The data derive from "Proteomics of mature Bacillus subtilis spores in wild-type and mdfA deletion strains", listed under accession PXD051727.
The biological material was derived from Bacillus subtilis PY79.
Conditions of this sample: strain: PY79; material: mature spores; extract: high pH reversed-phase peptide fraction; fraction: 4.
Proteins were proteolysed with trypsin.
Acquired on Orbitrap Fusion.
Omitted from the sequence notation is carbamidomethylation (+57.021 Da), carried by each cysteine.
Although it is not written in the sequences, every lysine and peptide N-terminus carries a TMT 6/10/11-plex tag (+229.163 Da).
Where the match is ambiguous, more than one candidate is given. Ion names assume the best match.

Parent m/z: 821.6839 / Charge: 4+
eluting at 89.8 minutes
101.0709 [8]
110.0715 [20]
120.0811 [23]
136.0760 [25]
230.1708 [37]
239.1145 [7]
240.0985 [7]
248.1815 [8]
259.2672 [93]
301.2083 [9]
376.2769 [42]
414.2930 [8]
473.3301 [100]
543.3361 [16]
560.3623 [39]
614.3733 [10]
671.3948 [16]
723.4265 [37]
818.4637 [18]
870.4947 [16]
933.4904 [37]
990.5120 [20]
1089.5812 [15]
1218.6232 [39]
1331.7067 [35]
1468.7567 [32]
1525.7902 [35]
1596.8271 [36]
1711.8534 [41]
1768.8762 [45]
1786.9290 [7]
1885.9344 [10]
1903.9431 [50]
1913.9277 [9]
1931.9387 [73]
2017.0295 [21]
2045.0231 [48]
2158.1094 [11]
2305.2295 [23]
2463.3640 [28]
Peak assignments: {"376.28": "y1 +K", "473.33": "y2 +P", "560.36": "y3 +S", "723.43": "y4 +Y", "870.49": "y5 +F", "301.21": "b1 +A", "414.29": "b2 +I", "543.34": "b3 +E", "614.37": "b4 +A", "671.39": "b5 +G", "818.46": "b6 +F", "933.49": "b7 +D", "990.51": "b8 +G", "1089.58": "b9 +V", "1218.62": "b10 +E", "1331.71": "b11 +I", "1468.76": "b12 +H", "1525.79": "b13 +G", "1596.83": "b14 +A", "1711.85": "b15 +N[Deamidated]", "1768.88": "b16 +G", "1931.94": "b17 +Y", "2045.02": "b18 +L", "2158.11": "b19 +I", "1913.93": "b17-H2O", "1903.94": "a17", "2017.03": "a18", "101.07": "Imm-Q", "110.07": "Imm-H", "120.08": "Imm-F", "136.08": "Imm-Y", "230.17": "cleaved tag"}
Proposed peptides:
1. AIEAGFDGVEIHGAN[Deamidated]GYLIQQFYSPK [0.90]
Modifications: deamidation on N15 | Chemical formula: C146[13C]8H229N33[15N]2O44 | Mass error: +3.0 ppm | Matched intensity: 84% | Bonds covered: 24 of 25 | Protein: Probable NADH-dependent flavin oxidoreductase YqiG (yqiG, P54524) | Position in protein: 158-183 | Protein's organism: Bacillus subtilis | Order taken from the database: none